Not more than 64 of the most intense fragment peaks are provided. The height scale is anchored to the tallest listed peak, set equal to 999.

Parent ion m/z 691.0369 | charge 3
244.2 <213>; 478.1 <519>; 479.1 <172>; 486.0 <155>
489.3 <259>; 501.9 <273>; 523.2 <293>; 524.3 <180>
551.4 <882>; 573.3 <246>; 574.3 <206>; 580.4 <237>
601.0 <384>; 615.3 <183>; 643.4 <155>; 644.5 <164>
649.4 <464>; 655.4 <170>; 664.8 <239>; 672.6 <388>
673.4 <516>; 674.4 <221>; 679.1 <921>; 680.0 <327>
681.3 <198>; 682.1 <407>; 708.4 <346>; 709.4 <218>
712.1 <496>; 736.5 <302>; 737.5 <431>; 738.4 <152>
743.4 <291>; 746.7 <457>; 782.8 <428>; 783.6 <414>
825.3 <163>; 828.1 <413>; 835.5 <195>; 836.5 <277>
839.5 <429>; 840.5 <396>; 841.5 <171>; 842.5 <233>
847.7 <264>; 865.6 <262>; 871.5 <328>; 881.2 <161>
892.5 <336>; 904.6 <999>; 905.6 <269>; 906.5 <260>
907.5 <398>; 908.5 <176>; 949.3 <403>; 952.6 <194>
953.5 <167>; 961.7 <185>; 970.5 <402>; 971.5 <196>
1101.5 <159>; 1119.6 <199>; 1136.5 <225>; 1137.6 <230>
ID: HVLAEVPQQVVQYYEIR
Match confidence: 0.99
Elemental formula: C95H147N25O27
Monoisotopic mass: 2070.0898 Da
Error: -0.5 ppm
Share of listed intensity explained: 32%
Stretches of unproven order: H1-V6, P7-Q9
Fragment assignments:
244.2 <213> ?; 478.1 <519> ?; 479.1 <172> ?; 486.0 <155> y7++
489.3 <259> ?; 501.9 <273> b9++; 523.2 <293> ?; 524.3 <180> ?
551.4 <882> b10++; 573.3 <246> ?; 574.3 <206> ?; 580.4 <237> y4
601.0 <384> b11++; 615.3 <183> ?; 643.4 <155> ?; 644.5 <164> ?
649.4 <464> b6; 655.4 <170> ?; 664.8 <239> b12++; 672.6 <388> ?
673.4 <516> ?; 674.4 <221> ?; 679.1 <921> ?; 680.0 <327> ?
681.3 <198> ?; 682.1 <407> ?; 708.4 <346> ?; 709.4 <218> ?
712.1 <496> y11++; 736.5 <302> ?; 737.5 <431> ?; 738.4 <152> ?
743.4 <291> y5; 746.7 <457> b13++; 782.8 <428> ?; 783.6 <414> ?
825.3 <163> ?; 828.1 <413> b14++; 835.5 <195> ?; 836.5 <277> ?
839.5 <429> ?; 840.5 <396> ?; 841.5 <171> ?; 842.5 <233> ?
847.7 <264> ?; 865.6 <262> ?; 871.5 <328> y6; 881.2 <161> ?
892.5 <336> b15++; 904.6 <999> ?; 905.6 <269> ?; 906.5 <260> ?
907.5 <398> ?; 908.5 <176> ?; 949.3 <403> b16++; 952.6 <194> y7-H2O
953.5 <167> ?; 961.7 <185> ?; 970.5 <402> y7; 971.5 <196> y7 isotope
1101.5 <159> b10; 1119.6 <199> ?; 1136.5 <225> ?; 1137.6 <230> ?

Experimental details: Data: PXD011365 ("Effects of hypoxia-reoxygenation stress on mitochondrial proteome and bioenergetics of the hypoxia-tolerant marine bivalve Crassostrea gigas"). Species of origin: Magallana gigas. Conditions of this sample: material: gill mitochondria; extract: phosphoprotein-enriched mitochondrial proteins. Protease used: trypsin. Expect fragment mass errors of up to 0.5 m/z.